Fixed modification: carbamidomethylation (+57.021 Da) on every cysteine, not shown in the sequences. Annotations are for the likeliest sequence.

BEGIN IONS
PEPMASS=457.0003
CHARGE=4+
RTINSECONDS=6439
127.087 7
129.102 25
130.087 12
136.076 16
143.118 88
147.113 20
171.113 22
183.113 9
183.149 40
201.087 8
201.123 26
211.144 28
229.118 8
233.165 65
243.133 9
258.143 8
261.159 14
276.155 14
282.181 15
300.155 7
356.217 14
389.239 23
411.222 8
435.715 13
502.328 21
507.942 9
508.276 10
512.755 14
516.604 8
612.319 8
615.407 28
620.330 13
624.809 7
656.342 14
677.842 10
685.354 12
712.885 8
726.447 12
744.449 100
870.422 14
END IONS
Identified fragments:
  147.113 y1
  620.330 y5
  870.422 y7
  435.715 y7++
  656.342 y11++
  712.885 y12++
  507.942 y13+++
  129.102 y1-H2O
  130.087 y1-NH3
  136.076 Y immonium
  508.276 y13+++ isotope
Proposed sequence: [+43.0058]-FIPLAELKSYHQAHK
Match confidence: 0.90
Alternatives: none
Modifications: carbamylation on the N-terminus
Formula: C85H129N23O22
Calculated monoisotopic mass: 1823.9683 Da
Share of listed intensity explained: 19%
Cleavages seen: 6 of 14
Protein: Thymocyte nuclear protein 1 (THYN1, Q9P016)
Position in protein: 172-186
Species: Homo sapiens
Observed mass: 1823.972 Da
Order not fixed by the main ion series: F1-I2, A5-K8, S9-Y10, H11-H14

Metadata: The specimen is from Homo sapiens. Recorded for this sample: strain: LoVo. Digestion was done with trypsin. Precursor fragmentation: HCD.